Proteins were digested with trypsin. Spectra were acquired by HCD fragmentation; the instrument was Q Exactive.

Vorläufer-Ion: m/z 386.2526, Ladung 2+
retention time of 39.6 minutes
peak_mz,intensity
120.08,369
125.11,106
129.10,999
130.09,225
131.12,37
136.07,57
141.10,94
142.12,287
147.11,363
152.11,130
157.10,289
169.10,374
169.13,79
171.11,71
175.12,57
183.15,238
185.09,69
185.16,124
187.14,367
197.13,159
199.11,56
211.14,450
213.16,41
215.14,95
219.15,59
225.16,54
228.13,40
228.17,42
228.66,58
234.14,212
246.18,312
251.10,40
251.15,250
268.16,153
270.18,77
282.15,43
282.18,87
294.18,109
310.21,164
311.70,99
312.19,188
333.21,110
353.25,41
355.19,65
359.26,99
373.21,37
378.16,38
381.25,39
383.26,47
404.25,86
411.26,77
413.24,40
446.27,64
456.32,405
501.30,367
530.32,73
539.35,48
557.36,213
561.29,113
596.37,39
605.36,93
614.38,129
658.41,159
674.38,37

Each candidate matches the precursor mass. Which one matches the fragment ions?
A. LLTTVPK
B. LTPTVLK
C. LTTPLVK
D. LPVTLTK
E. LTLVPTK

Candidate C: LTTPLVK.

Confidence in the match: very strong
Marked peaks:
| m/z | ion |
|---|---|
| 129.10 | y1-H2O |
| 130.09 | y1-NH3 |
| 147.11 | y1 |
| 187.14 | a2 |
| 197.13 | b2-H2O |
| 215.14 | b2 |
| 228.17 | y2-H2O |
| 228.66 | y4²⁺ |
| 246.18 | y2 |
| 270.18 | y5-H2O²⁺ |
| 294.18 | TPL-H2O internal |
| 310.21 | PLV internal |
| 312.19 | TPL internal |
| 359.26 | y3 |
| 411.26 | TPLV internal |
| 413.24 | b4 |
| 456.32 | y4 |
| 539.35 | y5-H2O |
| 557.36 | y5 |
| 658.41 | y6 |